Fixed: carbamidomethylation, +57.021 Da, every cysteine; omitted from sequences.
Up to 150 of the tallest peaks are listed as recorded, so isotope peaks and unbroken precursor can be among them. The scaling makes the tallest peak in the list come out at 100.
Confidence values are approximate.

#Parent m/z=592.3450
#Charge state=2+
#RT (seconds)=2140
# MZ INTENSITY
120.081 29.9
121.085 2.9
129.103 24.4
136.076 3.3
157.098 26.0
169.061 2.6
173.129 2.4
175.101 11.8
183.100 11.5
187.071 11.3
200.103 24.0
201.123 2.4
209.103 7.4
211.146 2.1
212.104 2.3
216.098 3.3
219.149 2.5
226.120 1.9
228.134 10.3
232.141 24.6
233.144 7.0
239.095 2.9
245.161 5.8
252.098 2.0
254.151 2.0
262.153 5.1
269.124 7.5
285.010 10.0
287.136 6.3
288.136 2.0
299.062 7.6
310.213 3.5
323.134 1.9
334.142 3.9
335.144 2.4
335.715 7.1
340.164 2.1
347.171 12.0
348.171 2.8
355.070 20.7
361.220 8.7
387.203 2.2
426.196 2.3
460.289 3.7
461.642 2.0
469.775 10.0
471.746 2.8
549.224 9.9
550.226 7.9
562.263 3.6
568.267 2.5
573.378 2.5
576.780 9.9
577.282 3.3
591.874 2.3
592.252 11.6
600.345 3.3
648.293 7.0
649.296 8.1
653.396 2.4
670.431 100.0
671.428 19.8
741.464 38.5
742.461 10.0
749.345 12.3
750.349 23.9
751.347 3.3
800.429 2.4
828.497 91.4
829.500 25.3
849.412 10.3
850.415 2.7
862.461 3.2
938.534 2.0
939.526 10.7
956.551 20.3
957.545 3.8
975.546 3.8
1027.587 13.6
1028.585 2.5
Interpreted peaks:
a(2)+ 129.103
b(2)+ 157.098
AQ internal 200.103
PL internal 211.146
QS internal 216.098
b(3)+ 228.134
y(2)+ 262.153
AQS-H2O internal 269.124
AQS internal 287.136
PLV internal 310.213
y(6)++ 335.715
y(3)+ 361.220
b(5)-NH3+ 426.196
y(4)+ 460.289
y(9)-H2O++ 469.775
y(5)+ 573.378
y(6)-NH3+ 653.396
y(6)+ 670.431
y(7)+ 741.464
y(7)+ 13C 742.461
y(8)+ 828.497
y(8)+ 13C 829.500
y(9)-H2O+ 938.534
y(9)-NH3+ 939.526
y(9)+ 956.551
y(10)+ 1027.587
y(10)+ 13C 1028.585
Best hit: GVAQSAPLVVSR (confident, 99%)
Elemental formula: C51H90N16O16; Theoretical neutral mass: 1182.6721 Da; Cleavages seen: 9 of 11; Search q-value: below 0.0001; Source protein: Protease, hypothetical (BruAb1_2124, Q57AB4); Protein positions: 166-177; Taxon: Brucella abortus; Residues the ladder does not order: G1-V2, S11-R12

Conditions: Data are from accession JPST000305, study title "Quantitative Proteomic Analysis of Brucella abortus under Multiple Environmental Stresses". Taxon: Brucella abortus. Brucella abortus was exposed for 3 h to seven single stresses (serum, nutrient starvation, acid/heat/salt/osmotic, peroxide/nitric oxide, oxygen deficiency, iron limitation, polymyxin B) and a combined multi-stress, then compared with a control grown in tryptic soy broth. Label-free proteomics quantified the proteome changes, with two biological and two technical replicates per condition. Conditions of this sample: strain: 104-M; material: cells. Proteins were cut into peptides with trypsin. Measured on Q Exactive.